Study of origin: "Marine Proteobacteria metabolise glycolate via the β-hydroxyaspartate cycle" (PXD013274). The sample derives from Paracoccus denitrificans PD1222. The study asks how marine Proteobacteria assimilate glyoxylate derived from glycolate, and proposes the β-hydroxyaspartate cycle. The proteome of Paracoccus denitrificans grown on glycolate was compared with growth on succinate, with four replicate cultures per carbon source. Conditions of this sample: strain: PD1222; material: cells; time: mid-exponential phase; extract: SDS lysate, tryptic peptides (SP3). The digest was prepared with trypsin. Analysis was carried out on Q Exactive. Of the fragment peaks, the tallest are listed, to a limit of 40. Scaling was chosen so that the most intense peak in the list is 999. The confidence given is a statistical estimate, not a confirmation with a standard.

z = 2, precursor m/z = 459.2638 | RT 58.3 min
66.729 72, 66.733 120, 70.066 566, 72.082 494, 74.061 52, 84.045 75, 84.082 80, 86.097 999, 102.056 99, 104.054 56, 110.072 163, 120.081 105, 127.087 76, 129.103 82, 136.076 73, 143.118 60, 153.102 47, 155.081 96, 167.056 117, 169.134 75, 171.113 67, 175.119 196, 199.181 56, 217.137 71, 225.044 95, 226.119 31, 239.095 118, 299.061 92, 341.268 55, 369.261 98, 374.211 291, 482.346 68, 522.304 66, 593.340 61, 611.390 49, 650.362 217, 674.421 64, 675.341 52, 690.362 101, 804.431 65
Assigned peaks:
immonium P: 70.066
immonium L/I: 86.097
immonium F: 120.081
int(GP-CO): 127.087
a(2): 143.118
b(2)-H2O: 153.102
int(GP): 155.081
b(2): 171.113
y(1): 175.119
int(PGA): 226.119
y(7)^2: 374.211
y(4): 522.304
y(5): 593.340
y(6): 650.362
y(8): 804.431
Top hit: LGPGALSFR 99%
Modifications: none; Elemental formula: C42H68N12O11; Theoretical neutral mass: 916.5131 Da; From protein: 2-oxoglutarate dehydrogenase E1 component (Pden_3049, A1B6I6); Protein positions: 563-571; Residues the ladder does not order: L6-F8